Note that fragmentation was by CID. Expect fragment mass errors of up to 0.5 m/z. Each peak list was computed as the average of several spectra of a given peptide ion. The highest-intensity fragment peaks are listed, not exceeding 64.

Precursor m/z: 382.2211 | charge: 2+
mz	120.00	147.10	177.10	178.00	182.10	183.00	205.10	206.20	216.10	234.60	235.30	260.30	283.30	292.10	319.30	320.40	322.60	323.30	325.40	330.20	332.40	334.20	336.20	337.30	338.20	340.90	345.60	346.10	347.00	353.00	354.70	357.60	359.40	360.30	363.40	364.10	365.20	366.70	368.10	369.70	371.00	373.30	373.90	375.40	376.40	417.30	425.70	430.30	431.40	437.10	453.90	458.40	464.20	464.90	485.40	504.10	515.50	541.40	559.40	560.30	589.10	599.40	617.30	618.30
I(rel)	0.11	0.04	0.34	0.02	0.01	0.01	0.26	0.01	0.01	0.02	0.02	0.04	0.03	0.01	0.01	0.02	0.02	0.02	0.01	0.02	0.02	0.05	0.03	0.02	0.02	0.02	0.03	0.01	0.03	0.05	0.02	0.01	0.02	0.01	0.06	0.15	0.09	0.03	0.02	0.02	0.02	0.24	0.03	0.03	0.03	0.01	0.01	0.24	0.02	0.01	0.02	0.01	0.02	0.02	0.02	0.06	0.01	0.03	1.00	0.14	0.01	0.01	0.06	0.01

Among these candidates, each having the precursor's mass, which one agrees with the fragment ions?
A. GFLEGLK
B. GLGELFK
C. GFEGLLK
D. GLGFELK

Answer: C

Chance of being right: 0.98
What each peak is:
y1	147.10
y2	260.30
y3	373.30
y4	430.30
y5	559.40
b2	205.10
b3	334.20
b6	617.30
y5-H2O	541.40
a2	177.10
imm F	120.00
y4 isotope	431.40
y5 isotope	560.30
b6 isotope	618.30